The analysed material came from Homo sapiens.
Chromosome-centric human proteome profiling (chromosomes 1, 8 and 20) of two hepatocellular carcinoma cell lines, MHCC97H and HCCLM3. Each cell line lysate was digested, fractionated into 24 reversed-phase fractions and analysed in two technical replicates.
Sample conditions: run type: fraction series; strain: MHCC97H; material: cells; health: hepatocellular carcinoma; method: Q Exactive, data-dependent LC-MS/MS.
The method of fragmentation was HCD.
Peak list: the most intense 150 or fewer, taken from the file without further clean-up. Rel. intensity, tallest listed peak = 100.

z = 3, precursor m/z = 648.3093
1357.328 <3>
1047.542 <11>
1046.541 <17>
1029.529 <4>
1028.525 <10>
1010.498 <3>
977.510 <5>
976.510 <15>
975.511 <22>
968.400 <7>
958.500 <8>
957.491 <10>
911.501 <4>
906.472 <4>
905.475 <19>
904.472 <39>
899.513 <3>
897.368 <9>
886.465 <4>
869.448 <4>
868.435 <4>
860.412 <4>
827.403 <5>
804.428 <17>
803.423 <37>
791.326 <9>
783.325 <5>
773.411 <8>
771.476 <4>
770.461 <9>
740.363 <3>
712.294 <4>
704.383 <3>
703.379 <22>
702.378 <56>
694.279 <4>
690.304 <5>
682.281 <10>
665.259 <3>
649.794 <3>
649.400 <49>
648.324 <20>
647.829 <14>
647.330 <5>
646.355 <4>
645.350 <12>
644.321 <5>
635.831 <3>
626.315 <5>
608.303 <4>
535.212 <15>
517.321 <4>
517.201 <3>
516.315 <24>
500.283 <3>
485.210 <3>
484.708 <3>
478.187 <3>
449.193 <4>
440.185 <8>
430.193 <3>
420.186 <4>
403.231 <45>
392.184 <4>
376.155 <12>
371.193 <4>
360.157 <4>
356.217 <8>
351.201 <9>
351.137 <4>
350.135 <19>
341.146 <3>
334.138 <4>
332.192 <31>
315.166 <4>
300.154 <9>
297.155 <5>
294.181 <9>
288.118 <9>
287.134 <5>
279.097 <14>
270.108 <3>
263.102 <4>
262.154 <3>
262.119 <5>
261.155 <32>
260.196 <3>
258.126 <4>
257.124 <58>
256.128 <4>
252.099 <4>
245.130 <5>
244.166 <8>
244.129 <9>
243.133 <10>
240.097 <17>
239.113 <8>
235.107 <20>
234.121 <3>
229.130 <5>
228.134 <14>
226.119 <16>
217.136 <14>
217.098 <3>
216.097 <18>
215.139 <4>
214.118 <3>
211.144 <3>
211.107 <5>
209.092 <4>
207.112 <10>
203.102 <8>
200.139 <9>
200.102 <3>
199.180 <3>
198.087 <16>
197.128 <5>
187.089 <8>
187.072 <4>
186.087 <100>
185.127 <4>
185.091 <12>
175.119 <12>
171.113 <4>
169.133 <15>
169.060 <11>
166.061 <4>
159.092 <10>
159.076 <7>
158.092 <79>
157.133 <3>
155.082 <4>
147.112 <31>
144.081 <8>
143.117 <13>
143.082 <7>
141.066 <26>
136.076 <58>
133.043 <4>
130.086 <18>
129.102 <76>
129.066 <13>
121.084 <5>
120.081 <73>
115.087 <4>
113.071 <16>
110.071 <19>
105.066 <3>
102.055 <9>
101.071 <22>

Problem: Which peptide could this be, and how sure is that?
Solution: NAAYDFSQAATTGELAANK
Probability correct: 99%

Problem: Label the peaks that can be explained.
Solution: 186.087 = b2; 158.092 = a2; 129.102 = y1-H2O; 120.081 = imm. F; 257.124 = b3; 136.076 = imm. Y; 702.378 = y7; 403.231 = y4; 904.472 = y9; 803.423 = y8; 261.155 = y2; 332.192 = y3; 147.112 = y1; 141.066 = int(TG-H2O); 516.315 = y5; 703.379 = y7 iso1; 975.511 = y10; 101.071 = imm. Q; 235.107 = int(AY); 905.475 = y9 iso1; 350.135 = int(AYD); 130.086 = y1-NH3; 216.097 = int(SQ); 804.428 = y8 iso1; 1046.541 = y11; 240.097 = b3-NH3; 198.087 = int(SQ-H2O); 976.510 = y10 iso1; 535.212 = b5; 279.097 = int(YD); 185.091 = int(TT-H2O); 645.350 = y6; 169.060 = b2-NH3; 1047.542 = y11 iso1; 682.281 = b6; 957.491 = y10-H2O; 1028.525 = y11-H2O; 243.133 = int(EL); 207.112 = int(AY-CO); 102.055 = imm. E; 300.154 = int(GEL); 244.129 = y2-NH3; 897.368 = b8; 288.118 = int(TGE); 958.500 = y10-H2O iso1; 239.113 = b3-H2O; 187.089 = b2 iso1; 203.102 = int(TT); 143.082 = int(AA); 159.076 = int(TG); 968.400 = b9; 287.134 = int(SQA); 121.084 = imm. F iso1; 977.510 = y10 iso2; 229.130 = a3; 420.186 = b4; 1029.529 = y11-H2O iso1; 215.139 = int(EL-CO); 351.137 = int(AYD) iso1; 517.321 = y5 iso1; 258.126 = b3 iso1; 646.355 = y6 iso1; 187.072 = int(GE); 315.166 = y3-NH3; 886.465 = y9-H2O; 185.127 = int(LA); 906.472 = y9 iso2; 115.087 = int(AA-CO); 263.102 = int(DF); 371.193 = int(GELA); 157.133 = int(LA-CO); 270.108 = int(TGE-H2O); 200.102 = int(QA); 665.259 = b6-NH3; 517.201 = b5-H2O; 704.383 = y7 iso2

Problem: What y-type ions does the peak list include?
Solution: y1, y2, y3, y4, y5, y6, y7, y8, y9, y10 and y11.

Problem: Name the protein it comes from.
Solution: Melanoma-associated antigen D1 (MAGED1, Q9Y5V3), residues 123 to 141.

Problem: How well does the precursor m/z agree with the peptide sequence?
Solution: Using the theoretical m/z of 648.3096, one obtains an error of -0.4 ppm.